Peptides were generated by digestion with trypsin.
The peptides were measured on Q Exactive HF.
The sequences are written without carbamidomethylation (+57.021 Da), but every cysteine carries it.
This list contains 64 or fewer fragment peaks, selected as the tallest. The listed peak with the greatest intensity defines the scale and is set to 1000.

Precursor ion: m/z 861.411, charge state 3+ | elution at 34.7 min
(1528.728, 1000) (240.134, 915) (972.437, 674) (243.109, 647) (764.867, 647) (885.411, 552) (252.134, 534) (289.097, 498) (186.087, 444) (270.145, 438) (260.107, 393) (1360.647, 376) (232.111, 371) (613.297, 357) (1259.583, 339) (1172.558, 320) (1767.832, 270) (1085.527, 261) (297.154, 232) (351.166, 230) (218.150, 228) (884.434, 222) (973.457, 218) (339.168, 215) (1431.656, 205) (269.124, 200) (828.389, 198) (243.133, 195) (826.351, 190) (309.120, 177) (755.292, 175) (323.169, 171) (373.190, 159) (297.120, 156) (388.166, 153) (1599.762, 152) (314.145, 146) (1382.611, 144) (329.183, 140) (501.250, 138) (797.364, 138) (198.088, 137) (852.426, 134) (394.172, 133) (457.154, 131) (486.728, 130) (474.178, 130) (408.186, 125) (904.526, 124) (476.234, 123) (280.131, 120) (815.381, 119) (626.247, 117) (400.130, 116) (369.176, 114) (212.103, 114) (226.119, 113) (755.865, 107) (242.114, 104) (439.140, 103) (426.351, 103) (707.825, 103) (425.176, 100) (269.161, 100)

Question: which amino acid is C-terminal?
Residue: lysine (K).

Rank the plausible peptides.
{"GQGACVLEPAAPATSSLSGSQHEEAK": "99%"}

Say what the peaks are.
218.150 [y2+ +AK] | 476.234 [y4+ +EE] | 613.297 [y5+ +H] | 828.389 [y7+ +SQ] | 885.411 [y8+ +G] | 972.437 [y9+ +S] | 486.728 [y9++] | 1085.527 [y10+ +L] | 1172.558 [y11+ +S] | 1259.583 [y12+ +S] | 1360.647 [y13+ +T] | 1431.656 [y14+ +A] | 1528.728 [y15+ +P] | 764.867 [y15++] | 1599.762 [y16+ +A] | 1767.832 [y18+ +PA] | 884.434 [y18++] | 186.087 [b2+ +GQ] | 243.109 [b3+ +G] | 314.145 [b4+ +A] | 474.178 [b5+ +C] | 815.381 [b8+ +VLE] | 329.183 [y3-H2O+] | 707.825 [y14-NH3++] | 755.865 [y15-H2O++] | 297.120 [b4-NH3+] | 457.154 [b5-NH3+] | 797.364 [b8-H2O+] | 232.111 [CV-CO internal] | 240.134 [PAA internal] | 243.133 [LE internal] | 252.134 [PAT-H2O internal] | 260.107 [CV internal] | 270.145 [PAT internal] | 289.097 [GAC internal] | 369.176 [EPAA internal] | 373.190 [CVL internal] | 388.166 [GACV internal]

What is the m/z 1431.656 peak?
m/z 1431.656 is identified as y14+, representing the last 14 residues (ATSSLSGSQHEEAK), charge 1+.

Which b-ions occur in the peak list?
b2, b3, b4, b5 and b8.

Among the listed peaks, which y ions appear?
y2, y4, y5, y7, y8, y9, y10, y11, y12, y13, y14, y15, y16 and y18.

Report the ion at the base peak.
The signal at m/z 1528.728 corresponds to y15+, namely the last 15 residues (PATSSLSGSQHEEAK), charge 1+.